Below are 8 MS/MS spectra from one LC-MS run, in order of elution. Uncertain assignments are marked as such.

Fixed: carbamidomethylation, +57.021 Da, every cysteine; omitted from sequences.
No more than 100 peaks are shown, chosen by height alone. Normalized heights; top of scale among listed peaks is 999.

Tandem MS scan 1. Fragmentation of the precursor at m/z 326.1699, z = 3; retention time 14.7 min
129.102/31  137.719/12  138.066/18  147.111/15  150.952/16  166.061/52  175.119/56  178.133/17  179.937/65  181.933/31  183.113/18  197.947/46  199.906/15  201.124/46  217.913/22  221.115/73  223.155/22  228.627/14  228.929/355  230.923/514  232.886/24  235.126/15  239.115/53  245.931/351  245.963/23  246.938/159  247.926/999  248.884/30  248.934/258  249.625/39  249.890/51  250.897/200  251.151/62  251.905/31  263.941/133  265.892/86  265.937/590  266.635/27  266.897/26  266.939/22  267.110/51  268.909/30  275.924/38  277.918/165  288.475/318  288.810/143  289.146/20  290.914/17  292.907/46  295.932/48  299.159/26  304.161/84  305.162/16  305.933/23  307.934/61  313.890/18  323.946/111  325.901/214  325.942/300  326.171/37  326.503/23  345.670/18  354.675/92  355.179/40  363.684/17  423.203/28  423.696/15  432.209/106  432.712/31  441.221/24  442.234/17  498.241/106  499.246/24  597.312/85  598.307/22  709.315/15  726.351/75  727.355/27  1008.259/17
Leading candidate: LHEVGHER (probable, 90%)
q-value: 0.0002
Protein: Liprin-alpha-1 (PPFIA1, Q13136)
Measured neutral mass: 975.488 Da
Marked peaks: 175.119: y(1), 221.115: y(3)++, 223.155: a(2), 249.625: y(4)++, 251.151: b(2), 288.475: y(7)+++, 288.810: y(7)+++ iso1, 289.146: y(7)+++ iso2, 299.159: y(5)++, 304.161: y(2), 305.162: y(2) iso1, 326.171: parent+++, 326.503: parent+++ iso1, 354.675: y(6)-H2O++, 355.179: y(6)-H2O++ iso1, 363.684: y(6)++, 423.696: y(7)-NH3++, 432.209: y(7)++, 432.712: y(7)++ iso1, 441.221: y(3), 498.241: y(4), 499.246: y(4) iso1, 597.312: y(5), 726.351: y(6), 727.355: y(6) iso1

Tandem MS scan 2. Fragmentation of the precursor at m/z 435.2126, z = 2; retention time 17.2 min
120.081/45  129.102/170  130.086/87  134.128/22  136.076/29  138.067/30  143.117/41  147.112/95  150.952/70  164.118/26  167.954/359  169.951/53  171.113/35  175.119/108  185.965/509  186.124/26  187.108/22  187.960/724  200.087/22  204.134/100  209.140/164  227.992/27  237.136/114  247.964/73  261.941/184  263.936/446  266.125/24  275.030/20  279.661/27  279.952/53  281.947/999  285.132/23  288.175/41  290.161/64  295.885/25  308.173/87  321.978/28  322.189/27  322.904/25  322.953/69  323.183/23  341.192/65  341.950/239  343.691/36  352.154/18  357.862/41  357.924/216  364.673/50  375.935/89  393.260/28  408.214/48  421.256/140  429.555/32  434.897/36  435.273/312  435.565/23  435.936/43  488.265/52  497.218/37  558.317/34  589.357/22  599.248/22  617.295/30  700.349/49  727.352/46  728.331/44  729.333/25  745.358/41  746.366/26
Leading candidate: unassigned
Measured neutral mass: 868.411 Da

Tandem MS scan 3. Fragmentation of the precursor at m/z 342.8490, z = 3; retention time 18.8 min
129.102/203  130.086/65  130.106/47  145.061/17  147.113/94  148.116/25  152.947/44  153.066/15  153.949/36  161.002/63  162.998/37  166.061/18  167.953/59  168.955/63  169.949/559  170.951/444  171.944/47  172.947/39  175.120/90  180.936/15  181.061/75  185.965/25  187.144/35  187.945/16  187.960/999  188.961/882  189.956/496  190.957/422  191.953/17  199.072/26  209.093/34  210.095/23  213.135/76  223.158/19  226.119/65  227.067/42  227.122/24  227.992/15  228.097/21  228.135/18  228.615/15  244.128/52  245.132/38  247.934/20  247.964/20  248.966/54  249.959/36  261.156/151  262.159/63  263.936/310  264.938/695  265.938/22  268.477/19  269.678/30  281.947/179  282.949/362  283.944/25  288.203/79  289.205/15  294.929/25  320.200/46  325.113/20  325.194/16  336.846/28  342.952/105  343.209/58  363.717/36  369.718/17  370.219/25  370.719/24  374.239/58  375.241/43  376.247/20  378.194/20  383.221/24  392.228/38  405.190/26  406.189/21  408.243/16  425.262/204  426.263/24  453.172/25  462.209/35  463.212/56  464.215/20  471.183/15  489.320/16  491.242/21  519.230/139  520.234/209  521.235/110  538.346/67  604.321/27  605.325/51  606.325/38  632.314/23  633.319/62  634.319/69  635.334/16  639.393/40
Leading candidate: QDGSTIHIR (probable, 90%)
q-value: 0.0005
Protein: Large ribosomal subunit protein mL55 (MRPL55, Q7Z7F7)
Measured neutral mass: 1025.525 Da
Marked peaks: 175.120: y(1), 213.135: y(3)++, 227.067: b(2)-NH3, 269.678: y(4)++, 288.203: y(2), 289.205: y(2) iso1, 320.200: y(5)++, 336.846: parent-H2O+++, 363.717: y(6)++, 383.221: y(7)-H2O++, 392.228: y(7)++, 425.262: y(3), 426.263: y(3) iso1, 471.183: b(5)-H2O, 538.346: y(4), 639.393: y(5)

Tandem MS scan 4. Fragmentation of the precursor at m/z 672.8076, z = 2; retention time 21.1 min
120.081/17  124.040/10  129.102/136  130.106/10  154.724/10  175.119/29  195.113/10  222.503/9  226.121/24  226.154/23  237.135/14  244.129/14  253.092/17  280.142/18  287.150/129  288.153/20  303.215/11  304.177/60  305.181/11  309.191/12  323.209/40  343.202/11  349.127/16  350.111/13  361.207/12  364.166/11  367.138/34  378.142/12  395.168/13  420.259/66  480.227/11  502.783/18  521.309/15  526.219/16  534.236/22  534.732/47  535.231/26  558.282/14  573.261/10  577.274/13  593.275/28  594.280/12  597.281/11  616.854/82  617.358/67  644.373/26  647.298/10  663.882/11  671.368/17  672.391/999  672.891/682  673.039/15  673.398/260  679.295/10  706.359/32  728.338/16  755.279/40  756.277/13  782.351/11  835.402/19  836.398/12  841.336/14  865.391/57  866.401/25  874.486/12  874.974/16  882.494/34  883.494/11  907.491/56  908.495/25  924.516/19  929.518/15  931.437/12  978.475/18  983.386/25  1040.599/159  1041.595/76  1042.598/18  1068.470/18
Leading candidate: DNHLHFYQDR (probable, 90%)
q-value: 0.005
Protein: Actin filament-associated protein 1-like 2 (AFAP1L2, Q8N4X5)
Measured neutral mass: 1343.601 Da
Marked peaks: 120.081: imm(F), 175.119: y(1), 349.127: b(3)-H2O, 350.111: b(3)-NH3, 367.138: b(3), 480.227: b(4), 558.282: y(8)++, 728.338: y(5), 865.391: y(6), 866.401: y(6) iso1, 978.475: y(7)

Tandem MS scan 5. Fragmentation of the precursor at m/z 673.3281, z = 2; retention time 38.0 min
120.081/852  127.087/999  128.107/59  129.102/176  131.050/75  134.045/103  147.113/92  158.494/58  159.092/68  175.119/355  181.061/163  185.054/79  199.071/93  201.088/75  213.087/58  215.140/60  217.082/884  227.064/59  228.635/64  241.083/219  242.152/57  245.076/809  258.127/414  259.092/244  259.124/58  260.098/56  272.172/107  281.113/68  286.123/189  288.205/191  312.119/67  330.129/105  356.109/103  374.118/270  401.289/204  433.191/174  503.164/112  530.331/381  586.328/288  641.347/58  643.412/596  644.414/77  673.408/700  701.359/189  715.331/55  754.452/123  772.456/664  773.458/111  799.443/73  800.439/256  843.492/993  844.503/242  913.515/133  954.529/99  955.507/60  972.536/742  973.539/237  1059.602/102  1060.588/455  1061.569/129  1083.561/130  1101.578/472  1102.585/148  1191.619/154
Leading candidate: DEEEAELELLR (confident, 99%)
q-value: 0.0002
Protein: DNA polymerase delta subunit 4 (POLD4, Q9HCU8)
Measured neutral mass: 1344.642 Da
Marked peaks: 175.119: y(1), 201.088: int. EA, 217.082: a(2), 227.064: b(2)-H2O, 241.083: int. EE-H2O, 245.076: b(2), 259.092: int. EE, 260.098: int. EE iso1, 288.205: y(2), 312.119: int. EEA-H2O, 330.129: int. EEA, 356.109: b(3)-H2O, 374.118: b(3), 401.289: y(3), 503.164: b(4), 530.331: y(4), 643.412: y(5), 644.414: y(5) iso1, 754.452: y(6)-H2O, 772.456: y(6), 773.458: y(6) iso1, 843.492: y(7), 954.529: y(8)-H2O, 955.507: y(8)-NH3, 972.536: y(8), 973.539: y(8) iso1, 1083.561: y(9)-H2O, 1101.578: y(9), 1102.585: y(9) iso1

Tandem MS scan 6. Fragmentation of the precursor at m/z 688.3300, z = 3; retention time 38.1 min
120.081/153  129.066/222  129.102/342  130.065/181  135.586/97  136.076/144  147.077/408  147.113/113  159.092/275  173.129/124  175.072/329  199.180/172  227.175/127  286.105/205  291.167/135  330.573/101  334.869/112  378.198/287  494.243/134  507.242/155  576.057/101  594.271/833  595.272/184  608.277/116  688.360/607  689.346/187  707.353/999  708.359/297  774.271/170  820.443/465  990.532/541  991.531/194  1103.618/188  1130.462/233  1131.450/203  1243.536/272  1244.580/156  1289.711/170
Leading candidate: SSEEM[Oxidation]GHWLGLLLSESGSK (confident, 99%)
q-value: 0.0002
Protein: Actin filament-associated protein 1-like 2 (AFAP1L2, Q8N4X5)
Measured neutral mass: 2061.968 Da
Marked peaks: 129.102: y(1)-H2O, 147.077: a(2), 147.113: y(1), 159.092: imm(W), 175.072: b(2), 199.180: int. LL-CO, 227.175: int. LL, 286.105: b(3)-H2O, 291.167: y(3), 378.198: y(4), 507.242: y(5), 594.271: y(6), 595.272: y(6) iso1, 707.353: y(7), 708.359: y(7) iso1, 774.271: b(7), 820.443: y(8), 990.532: y(10), 991.531: y(10) iso1, 1103.618: y(11), 1130.462: b(10), 1243.536: b(11), 1289.711: y(12)

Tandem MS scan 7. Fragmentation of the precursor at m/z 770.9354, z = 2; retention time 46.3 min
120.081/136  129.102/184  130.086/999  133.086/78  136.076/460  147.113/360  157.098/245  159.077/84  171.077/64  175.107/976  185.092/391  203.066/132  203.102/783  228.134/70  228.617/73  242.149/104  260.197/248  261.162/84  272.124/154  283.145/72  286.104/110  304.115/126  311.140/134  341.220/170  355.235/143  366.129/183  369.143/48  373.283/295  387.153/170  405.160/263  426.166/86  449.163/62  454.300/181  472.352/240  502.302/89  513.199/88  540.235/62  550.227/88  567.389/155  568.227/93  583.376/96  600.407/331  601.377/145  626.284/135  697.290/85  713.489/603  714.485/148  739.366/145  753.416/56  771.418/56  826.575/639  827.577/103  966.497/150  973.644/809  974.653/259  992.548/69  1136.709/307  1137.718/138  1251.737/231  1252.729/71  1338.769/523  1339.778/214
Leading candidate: TTSDYFLLQVLLK (confident, 99%)
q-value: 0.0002
Protein: SUMO-activating enzyme subunit 1 (SAE1, Q9UBE0)
Measured neutral mass: 1539.856 Da
Marked peaks: 120.081: imm(F), 129.102: y(1)-H2O, 130.086: y(1)-NH3, 136.076: imm(Y), 147.113: y(1), 175.107: a(2), 185.092: b(2)-H2O, 203.066: int. SD, 203.102: b(2), 228.134: int. QV, 242.149: int. LQ, 260.197: y(2), 261.162: int. FL, 272.124: b(3)-H2O, 283.145: int. YF-CO, 286.104: int. TSD-H2O, 304.115: int. TSD, 311.140: int. YF, 341.220: int. LQV, 355.235: int. LLQ, 366.129: int. SDY, 373.283: y(3), 387.153: b(4)-H2O, 405.160: b(4), 426.166: int. DYF, 454.300: int. LLQV, 472.352: y(4), 502.302: int. FLLQ, 513.199: int. SDYF, 568.227: b(5), 583.376: y(5)-NH3, 600.407: y(5), 697.290: b(6)-H2O, 713.489: y(6), 826.575: y(7), 827.577: y(7) iso1, 973.644: y(8), 974.653: y(8) iso1, 1136.709: y(9), 1137.718: y(9) iso1, 1251.737: y(10), 1338.769: y(11), 1339.778: y(11) iso1

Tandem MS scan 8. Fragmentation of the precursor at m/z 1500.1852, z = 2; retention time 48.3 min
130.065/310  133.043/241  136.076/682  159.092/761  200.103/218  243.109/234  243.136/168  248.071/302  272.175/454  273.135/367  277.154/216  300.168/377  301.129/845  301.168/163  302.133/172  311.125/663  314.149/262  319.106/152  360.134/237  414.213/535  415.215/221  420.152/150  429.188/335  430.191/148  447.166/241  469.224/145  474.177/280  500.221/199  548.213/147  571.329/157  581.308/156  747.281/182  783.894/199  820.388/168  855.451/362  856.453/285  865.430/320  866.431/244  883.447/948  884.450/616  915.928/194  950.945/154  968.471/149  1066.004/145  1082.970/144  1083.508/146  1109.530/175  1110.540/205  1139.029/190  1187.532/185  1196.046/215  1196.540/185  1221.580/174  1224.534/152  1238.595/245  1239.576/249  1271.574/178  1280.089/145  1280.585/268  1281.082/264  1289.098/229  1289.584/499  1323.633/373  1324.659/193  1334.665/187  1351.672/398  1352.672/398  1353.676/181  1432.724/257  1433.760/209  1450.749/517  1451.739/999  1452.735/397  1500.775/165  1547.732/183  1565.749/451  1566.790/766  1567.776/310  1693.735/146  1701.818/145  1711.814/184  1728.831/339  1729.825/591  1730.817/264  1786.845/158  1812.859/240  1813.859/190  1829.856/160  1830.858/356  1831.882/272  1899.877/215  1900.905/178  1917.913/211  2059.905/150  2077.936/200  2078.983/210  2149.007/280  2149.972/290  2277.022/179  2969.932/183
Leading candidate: EIGLWFHPEELVDYTSCAQNWIYE (probable, 90%)
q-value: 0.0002
Protein: Nucleoside diphosphate kinase A (NME1, P15531)
Measured neutral mass: 2998.356 Da
Marked peaks: 133.043: imm(C(cam)), 136.076: imm(Y), 159.092: imm(W), 243.136: b(2), 311.125: y(2), 314.149: int. AQN, 319.106: int. SCA, 360.134: int. CAQ, 414.213: int. NWI, 415.215: int. NWI iso1, 429.188: int. QNW, 430.191: int. QNW iso1, 447.166: int. SCAQ, 474.177: int. CAQN, 581.308: b(5)-H2O, 855.451: a(7), 856.453: a(7) iso1, 865.430: b(7)-H2O, 866.431: b(7)-H2O iso1, 883.447: b(7), 884.450: b(7) iso1, 1109.530: b(9), 1110.540: b(9) iso1, 1238.595: b(10), 1280.089: b(21)-NH3++, 1280.585: b(21)-NH3++ iso1, 1281.082: b(21)-NH3++ iso2, 1351.672: b(11), 1352.672: b(11) iso1, 1353.676: b(11) iso2, 1432.724: b(12)-H2O, 1450.749: b(12), 1547.732: b(13)-H2O, 1565.749: b(13), 1728.831: b(14), 1729.825: b(14) iso1, 1730.817: b(14) iso2, 1829.856: b(15)

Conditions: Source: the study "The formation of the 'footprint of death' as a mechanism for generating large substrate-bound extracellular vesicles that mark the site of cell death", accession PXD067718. Taxon: Homo sapiens. Conditions of this sample: strain: A431; treatment: BH3-mimetic cocktail (ABT-737 plus S63845); dose: 2.5 µM ABT-737, 0.5 µM S63845. Proteins were proteolysed with trypsin. Data were collected with HCD fragmentation on Orbitrap Eclipse.